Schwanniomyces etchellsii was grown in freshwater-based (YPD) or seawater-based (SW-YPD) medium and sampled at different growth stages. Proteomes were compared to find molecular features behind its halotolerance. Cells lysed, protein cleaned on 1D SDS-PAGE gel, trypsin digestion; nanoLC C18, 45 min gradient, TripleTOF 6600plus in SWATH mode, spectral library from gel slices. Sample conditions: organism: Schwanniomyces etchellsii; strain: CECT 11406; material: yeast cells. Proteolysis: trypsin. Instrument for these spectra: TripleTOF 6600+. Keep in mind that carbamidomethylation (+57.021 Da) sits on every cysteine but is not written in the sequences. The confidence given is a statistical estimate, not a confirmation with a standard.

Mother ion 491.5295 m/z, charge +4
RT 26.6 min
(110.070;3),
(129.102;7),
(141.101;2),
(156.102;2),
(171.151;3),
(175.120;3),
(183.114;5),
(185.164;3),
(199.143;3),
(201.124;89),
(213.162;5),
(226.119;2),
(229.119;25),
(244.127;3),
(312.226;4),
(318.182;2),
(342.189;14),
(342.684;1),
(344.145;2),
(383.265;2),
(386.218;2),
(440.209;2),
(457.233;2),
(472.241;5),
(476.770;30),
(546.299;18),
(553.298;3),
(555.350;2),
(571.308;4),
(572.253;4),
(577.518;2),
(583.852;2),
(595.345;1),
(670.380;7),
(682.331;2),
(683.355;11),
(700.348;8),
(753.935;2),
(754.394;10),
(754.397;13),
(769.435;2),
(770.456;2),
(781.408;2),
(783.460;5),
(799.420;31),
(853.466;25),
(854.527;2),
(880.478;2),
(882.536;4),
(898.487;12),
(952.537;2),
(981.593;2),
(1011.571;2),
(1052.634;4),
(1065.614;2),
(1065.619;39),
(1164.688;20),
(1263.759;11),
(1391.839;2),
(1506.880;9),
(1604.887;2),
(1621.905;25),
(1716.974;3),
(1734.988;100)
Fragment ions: y1 +R (175.120), y5 (546.299), y6 +H (683.355), y6²⁺ (342.189), y7 +A (754.397), y8 +V (853.466), y9 +V (952.537), y9²⁺ (476.770), y9³⁺ (318.182), y10 +L (1065.614), y11 +V (1164.688), y12 +V (1263.759), y13 +K (1391.839), y14 +D (1506.880), y14²⁺ (753.935), y15 +D (1621.905), y16 +L (1734.988), b2 +DL (229.119), b4 +LD (457.233), b5 +D (572.253), b6 +K (700.348), b7 +V (799.420), b8 +V (898.487), b9 +L (1011.571), y15-NH3 (1604.887), y16-H2O (1716.974), b6-H2O (682.331), b7-H2O (781.408), b8-H2O (880.478), a2 (201.124), internal VL-CO (185.164), internal VV (199.143), internal VL (213.162), internal DK (244.127), internal VVL (312.226), internal LDD (344.145), internal LVVA (383.265), internal LDDK (472.241), immonium H (110.070)
Proposed peptide: DLLDDKVVLVVAHGNSLR, 0.99
Modified residues: none
Theoretical neutral mass: 1962.0898 Da
Cleavages seen: 13 of 17
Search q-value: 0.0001
Stretches of unproven order: D1-L2, G14-L17